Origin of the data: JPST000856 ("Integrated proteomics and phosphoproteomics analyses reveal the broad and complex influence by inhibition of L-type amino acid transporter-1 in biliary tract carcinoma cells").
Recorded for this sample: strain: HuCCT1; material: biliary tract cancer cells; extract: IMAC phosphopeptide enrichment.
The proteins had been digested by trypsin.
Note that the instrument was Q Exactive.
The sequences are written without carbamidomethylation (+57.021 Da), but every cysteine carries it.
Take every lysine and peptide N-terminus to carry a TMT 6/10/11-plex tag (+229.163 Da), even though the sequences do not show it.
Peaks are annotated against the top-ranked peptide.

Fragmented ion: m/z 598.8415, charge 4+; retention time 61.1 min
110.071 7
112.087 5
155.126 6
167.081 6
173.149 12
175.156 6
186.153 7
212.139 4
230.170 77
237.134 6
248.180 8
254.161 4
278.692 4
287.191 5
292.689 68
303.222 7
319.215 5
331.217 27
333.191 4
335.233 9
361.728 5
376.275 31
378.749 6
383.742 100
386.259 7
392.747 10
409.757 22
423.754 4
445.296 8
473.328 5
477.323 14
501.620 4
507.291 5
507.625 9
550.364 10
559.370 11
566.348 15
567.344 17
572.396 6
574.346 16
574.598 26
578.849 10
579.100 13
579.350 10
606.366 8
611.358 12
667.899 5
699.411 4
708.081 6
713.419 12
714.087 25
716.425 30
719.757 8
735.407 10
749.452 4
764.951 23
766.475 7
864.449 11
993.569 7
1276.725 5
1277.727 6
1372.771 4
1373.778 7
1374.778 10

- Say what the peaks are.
  376.275,y1
477.323,y2
606.366,y3
735.407,y4
611.358,y6(2+)
667.899,y7(2+)
716.425,y8(2+)
331.217,b1
292.689,b3(2+)
864.449,b5
764.951,b9(2+)
567.344,b3-17
766.475,b5-98
383.742,b5-98(2+)
303.222,a1
574.346,prec-98(4+)
254.161,PR internal
112.087,R-17 immonium
230.170,whole tag
574.598,prec-98(4+)+i

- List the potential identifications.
  TPRIS[+79.9663]PPIKEEETK
Probability correct: 99%
Close rivals: -

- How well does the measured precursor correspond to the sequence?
  Error -0.6 ppm vs. calculated m/z 598.8419.

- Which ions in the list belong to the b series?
  b1, b3, b5 and b9.